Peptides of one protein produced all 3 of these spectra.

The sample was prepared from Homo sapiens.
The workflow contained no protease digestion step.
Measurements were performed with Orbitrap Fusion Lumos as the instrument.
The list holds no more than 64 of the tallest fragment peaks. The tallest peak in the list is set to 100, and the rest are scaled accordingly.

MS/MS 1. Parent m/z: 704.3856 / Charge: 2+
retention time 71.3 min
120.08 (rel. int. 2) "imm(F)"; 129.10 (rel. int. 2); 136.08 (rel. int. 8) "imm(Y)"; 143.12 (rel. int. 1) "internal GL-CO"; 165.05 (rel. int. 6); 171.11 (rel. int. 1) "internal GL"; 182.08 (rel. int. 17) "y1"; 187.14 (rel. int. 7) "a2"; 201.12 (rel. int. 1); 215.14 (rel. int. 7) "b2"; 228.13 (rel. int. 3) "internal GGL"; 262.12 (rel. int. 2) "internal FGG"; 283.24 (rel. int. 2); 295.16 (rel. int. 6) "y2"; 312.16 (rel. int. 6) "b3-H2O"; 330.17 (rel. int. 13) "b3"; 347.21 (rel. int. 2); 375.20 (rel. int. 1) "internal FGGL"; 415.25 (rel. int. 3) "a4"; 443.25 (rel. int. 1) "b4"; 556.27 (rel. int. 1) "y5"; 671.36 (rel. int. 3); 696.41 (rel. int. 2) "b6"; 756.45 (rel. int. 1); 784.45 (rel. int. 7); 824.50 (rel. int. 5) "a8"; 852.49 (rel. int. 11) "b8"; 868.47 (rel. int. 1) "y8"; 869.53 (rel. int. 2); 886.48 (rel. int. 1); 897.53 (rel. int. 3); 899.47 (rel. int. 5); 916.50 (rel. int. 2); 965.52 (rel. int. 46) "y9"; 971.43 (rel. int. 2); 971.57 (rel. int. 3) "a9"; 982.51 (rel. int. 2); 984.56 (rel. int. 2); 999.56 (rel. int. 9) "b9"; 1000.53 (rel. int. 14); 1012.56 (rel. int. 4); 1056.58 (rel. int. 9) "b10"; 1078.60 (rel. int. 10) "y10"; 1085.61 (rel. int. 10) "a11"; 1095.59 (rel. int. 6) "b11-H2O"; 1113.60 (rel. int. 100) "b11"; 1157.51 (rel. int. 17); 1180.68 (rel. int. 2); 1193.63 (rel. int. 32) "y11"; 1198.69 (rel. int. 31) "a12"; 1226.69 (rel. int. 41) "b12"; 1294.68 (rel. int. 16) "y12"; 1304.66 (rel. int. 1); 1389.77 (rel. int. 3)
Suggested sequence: ITDLPRGVFGGLY
Confidence: almost certain, 99%
Competing matches: none in contention

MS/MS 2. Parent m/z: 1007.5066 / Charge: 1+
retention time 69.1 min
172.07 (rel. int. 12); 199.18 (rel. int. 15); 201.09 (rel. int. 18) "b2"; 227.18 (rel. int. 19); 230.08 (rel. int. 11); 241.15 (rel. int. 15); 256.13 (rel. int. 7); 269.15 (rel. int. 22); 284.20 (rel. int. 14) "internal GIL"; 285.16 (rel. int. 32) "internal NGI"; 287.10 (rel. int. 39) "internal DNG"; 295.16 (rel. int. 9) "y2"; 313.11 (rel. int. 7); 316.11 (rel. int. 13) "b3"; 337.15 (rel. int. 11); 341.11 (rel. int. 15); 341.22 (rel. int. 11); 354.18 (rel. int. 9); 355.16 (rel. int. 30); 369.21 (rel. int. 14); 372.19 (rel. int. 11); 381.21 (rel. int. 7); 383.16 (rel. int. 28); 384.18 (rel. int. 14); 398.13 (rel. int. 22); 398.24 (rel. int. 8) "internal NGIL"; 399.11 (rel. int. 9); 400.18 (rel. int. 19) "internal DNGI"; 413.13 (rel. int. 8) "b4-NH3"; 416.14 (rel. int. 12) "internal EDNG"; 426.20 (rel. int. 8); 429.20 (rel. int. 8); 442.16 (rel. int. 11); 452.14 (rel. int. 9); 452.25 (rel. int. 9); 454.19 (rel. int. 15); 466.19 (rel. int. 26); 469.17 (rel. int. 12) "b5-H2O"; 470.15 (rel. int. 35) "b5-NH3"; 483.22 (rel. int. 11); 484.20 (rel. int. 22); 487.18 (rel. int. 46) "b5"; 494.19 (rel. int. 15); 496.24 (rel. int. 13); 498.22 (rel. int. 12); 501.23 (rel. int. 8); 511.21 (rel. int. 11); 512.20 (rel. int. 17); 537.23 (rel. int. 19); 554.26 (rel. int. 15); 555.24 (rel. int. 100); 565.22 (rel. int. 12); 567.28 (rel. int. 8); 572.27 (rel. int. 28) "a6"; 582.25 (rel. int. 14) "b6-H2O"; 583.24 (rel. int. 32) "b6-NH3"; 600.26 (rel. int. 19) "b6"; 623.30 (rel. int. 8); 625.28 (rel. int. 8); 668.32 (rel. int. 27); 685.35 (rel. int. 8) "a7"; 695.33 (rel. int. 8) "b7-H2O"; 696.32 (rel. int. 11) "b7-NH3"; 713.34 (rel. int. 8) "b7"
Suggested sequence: AEDNGILLY
Confidence: almost certain, 99%
Competing matches: none in contention

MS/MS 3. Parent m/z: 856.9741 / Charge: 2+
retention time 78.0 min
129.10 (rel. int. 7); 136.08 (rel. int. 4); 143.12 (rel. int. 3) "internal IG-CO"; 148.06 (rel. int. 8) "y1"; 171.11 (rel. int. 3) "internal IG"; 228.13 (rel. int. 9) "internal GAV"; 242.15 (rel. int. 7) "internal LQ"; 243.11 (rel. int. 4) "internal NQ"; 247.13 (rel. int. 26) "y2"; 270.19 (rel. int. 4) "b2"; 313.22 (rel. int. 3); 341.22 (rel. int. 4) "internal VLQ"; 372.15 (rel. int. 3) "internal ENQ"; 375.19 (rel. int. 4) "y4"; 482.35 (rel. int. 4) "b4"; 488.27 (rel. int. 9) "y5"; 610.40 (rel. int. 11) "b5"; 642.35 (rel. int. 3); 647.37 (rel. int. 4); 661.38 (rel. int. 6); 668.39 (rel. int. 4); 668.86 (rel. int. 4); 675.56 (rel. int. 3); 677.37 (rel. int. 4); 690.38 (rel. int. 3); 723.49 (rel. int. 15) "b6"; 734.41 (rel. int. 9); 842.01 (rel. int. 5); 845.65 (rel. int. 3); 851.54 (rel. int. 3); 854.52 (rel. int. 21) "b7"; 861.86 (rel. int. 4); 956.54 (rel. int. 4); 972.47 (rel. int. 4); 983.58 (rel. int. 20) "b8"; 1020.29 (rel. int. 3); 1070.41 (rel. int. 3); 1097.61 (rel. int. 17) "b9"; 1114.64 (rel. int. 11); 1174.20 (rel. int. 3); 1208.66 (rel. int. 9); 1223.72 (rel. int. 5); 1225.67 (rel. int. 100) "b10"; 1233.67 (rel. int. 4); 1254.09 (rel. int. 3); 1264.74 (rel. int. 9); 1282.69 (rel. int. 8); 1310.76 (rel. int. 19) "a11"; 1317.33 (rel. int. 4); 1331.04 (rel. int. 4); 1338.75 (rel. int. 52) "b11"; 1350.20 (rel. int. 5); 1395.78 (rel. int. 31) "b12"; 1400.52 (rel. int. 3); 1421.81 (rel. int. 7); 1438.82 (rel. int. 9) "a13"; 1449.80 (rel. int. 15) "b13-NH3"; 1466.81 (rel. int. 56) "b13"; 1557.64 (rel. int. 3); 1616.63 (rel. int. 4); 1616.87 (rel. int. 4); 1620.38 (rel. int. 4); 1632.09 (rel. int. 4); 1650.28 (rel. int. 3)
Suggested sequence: LRVLQLMENQIGAVE
Confidence: almost certain, 99%
Competing matches: none in contention

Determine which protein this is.
Slit homolog 1 protein (SLIT1, O75093).